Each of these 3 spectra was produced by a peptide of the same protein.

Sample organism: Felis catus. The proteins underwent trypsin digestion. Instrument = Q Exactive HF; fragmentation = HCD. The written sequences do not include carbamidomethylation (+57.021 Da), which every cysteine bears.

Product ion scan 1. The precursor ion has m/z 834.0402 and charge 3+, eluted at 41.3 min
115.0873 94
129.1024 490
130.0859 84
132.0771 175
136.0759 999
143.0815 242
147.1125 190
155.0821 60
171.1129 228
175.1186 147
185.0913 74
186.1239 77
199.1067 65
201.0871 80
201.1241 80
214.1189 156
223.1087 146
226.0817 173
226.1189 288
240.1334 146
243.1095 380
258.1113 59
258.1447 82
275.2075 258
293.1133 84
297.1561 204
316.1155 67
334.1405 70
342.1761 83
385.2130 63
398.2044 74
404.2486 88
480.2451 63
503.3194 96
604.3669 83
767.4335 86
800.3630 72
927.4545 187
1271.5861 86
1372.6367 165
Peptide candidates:
#1 TPQASTYSYETSEQCYTVEKK, secure
Peak annotations: 129.1024 is y(1)-H2O, 130.0859 is y(1)-NH3, 136.0759 is imm(Y), 147.1125 is y(1), 171.1129 is a(2), 199.1067 is b(2), 201.1241 is internal TV, 226.1189 is internal PQ, 240.1334 is internal EK-H2O, 258.1447 is internal EK, 275.2075 is y(2), 293.1133 is internal YE, 297.1561 is internal PQA, 398.2044 is b(4), 404.2486 is y(3), 503.3194 is y(4), 604.3669 is y(5), 767.4335 is y(6), 800.3630 is y(20)^3+, 927.4545 is y(7), 1271.5861 is y(10), 1372.6367 is y(11)

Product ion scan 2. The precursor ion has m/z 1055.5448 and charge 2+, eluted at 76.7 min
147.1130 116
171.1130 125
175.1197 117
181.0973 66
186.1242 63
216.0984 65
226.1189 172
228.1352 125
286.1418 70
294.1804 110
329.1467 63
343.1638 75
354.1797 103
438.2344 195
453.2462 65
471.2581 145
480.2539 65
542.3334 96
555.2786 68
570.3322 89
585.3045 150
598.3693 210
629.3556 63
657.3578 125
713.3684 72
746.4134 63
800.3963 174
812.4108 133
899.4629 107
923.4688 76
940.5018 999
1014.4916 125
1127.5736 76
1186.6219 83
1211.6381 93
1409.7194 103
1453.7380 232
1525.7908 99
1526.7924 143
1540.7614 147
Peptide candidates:
#1 KLGGDVSPTQIDVSQFGSFK, secure
Peak annotations: 147.1130 is y(1), 171.1130 is internal LG, 216.0984 is internal SQ, 228.1352 is internal LGG, 286.1418 is internal SPT, 294.1804 is y(2), 329.1467 is internal GGDV, 343.1638 is internal LGGD, 438.2344 is y(4), 453.2462 is b(5)-H2O, 471.2581 is b(5), 542.3334 is a(6), 555.2786 is internal PTQID, 570.3322 is b(6), 585.3045 is y(5), 657.3578 is b(7), 713.3684 is y(6), 800.3963 is y(7), 899.4629 is y(8), 1014.4916 is y(9), 1127.5736 is y(10), 1211.6381 is b(12), 1453.7380 is y(13), 1525.7908 is b(15), 1526.7924 is b(15) iso1, 1540.7614 is y(14)

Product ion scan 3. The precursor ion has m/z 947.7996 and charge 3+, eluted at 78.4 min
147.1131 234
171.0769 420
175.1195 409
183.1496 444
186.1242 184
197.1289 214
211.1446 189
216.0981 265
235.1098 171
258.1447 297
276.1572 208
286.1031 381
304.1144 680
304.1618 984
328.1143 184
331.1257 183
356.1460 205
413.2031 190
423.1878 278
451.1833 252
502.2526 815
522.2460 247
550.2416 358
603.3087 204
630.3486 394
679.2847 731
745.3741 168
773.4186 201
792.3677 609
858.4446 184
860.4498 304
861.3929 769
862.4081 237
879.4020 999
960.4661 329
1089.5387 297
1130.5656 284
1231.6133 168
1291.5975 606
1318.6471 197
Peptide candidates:
#1 [Gln->pyro-Glu]-QGFPHEISPISDMTSTGLSQDKPEEK, secure
Peak annotations: 147.1131 is y(1), 183.1496 is internal PI-CO, 211.1446 is internal PI, 216.0981 is internal SQ, 258.1447 is y(2)-H2O, 276.1572 is y(2), 331.1257 is internal SQD, 356.1460 is internal PEE, 413.2031 is internal PISD, 502.2526 is y(4), 522.2460 is a(5), 550.2416 is b(5), 630.3486 is y(5), 679.2847 is b(6), 745.3741 is y(6), 792.3677 is b(7), 861.3929 is b(8)-H2O, 879.4020 is b(8), 960.4661 is y(8), 1089.5387 is b(10), 1130.5656 is y(10), 1231.6133 is y(11), 1291.5975 is b(12), 1318.6471 is y(12)

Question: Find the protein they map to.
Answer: Microtubule associated protein 1B (MAP1B, A0ABI7Y8G7).